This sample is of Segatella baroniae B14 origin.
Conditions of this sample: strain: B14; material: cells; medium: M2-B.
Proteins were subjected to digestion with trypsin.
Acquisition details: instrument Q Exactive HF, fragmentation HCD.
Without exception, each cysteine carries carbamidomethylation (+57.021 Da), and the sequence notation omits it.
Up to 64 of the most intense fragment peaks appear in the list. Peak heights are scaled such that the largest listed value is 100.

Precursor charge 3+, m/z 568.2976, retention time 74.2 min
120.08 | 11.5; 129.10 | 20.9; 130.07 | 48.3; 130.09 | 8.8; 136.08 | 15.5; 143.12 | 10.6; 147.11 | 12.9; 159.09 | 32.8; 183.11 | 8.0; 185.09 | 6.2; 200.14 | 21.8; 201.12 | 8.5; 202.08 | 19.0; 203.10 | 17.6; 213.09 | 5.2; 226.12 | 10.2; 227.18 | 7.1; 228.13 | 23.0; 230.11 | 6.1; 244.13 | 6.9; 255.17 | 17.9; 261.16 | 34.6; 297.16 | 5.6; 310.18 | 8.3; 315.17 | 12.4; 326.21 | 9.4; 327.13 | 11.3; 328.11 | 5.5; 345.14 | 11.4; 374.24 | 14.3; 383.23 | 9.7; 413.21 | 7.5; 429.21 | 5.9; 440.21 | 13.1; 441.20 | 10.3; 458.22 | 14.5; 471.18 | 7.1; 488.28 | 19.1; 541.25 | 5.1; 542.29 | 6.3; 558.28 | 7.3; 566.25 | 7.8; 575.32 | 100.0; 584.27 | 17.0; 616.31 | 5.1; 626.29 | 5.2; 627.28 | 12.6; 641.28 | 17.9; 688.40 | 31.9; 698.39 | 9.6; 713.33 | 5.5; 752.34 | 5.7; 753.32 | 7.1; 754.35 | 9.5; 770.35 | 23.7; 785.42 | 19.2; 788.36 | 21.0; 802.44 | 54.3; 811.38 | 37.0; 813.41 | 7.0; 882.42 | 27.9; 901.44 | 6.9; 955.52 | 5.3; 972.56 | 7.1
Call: QTDLWSGLNISNLNK
Estimated confidence: very high
Modifications: none
Chemical formula: C74H119N21O25
Precursor error: +1.4 ppm
Intensity explained: 64%
Backbone bonds with an ion: 12 of 14
Protein: TonB-dependent outer membrane receptor (PBR_2400, D8DUK7)
Location: 900-914
Species: Segatella baroniae
Observed mass: 1701.871 Da
Order taken from the database: Q1-T2, W5-S6
Fragment annotation:
ion	m/z
y1-H2O+	129.10
y1-NH3+	130.09
y1+	147.11
imm W	159.09
int. IS-H2O	183.11
int. LN-CO	200.14
int. IS	201.12
int. SN	202.08
b2-NH3+	213.09
int. LN	228.13
b2+	230.11
y2-NH3+	244.13
y2+	261.16
int. NIS-H2O	297.16
int. NIS	315.17
b3-H2O+	327.13
b3-NH3+	328.11
b3+	345.14
y3+	374.24
int. NISN	429.21
b4-H2O+	440.21
b4-NH3+	441.20
b4+	458.22
y4+	488.28
y5+	575.32
b5-H2O+	626.29
b5-NH3+	627.28
y6+	688.40
b6-H2O+	713.33
b7-H2O+	770.35
y7-NH3+	785.42
b7+	788.36
y7+	802.44
b8+	901.44
y9-NH3+	955.52
y9+	972.56